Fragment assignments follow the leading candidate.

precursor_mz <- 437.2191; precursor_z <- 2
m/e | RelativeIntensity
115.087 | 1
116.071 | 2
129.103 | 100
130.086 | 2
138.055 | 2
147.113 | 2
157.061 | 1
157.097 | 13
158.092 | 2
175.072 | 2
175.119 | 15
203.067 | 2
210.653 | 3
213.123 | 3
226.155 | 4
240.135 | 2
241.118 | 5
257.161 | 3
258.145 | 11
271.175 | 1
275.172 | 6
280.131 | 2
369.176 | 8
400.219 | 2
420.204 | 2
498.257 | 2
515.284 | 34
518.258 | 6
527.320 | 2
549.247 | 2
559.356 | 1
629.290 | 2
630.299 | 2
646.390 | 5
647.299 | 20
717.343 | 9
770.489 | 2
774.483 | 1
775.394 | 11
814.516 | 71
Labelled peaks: y1 147.113; y2 275.172; y4 515.284; y4^2 258.145; y6 717.343; b2 157.097; y1-NH3 130.086; y2-H2O 257.161; y3-H2O 400.219; y4-NH3 498.257; a2 129.103; internal SD-CO 175.072; internal SD 203.067; internal PE(me)-CO 213.123; internal PE(me) 241.118; internal PE(me)Q 369.176
Top hit: GVSDPE(me)QK 90%
Modifications: methylation on E6 | Formula: C36H60N10O15 | Calculated mass: 872.4240 Da | Intensity explained: 56% | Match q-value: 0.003 | Observed mass: 872.424 Da

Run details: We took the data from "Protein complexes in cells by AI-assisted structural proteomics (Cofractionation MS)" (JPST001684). Source organism: Bacillus subtilis subsp. subtilis str. 168. B. subtilis 168 cells crosslinked in cell with DSSO or untreated, lysed, native size-exclusion co-fractionation, trypsin digestion, C18 cleanup; label-free LC-MS/MS on Q Exactive HF with Ultimate 3000, 90 min gradient; MaxQuant peak lists. The protease used was trypsin.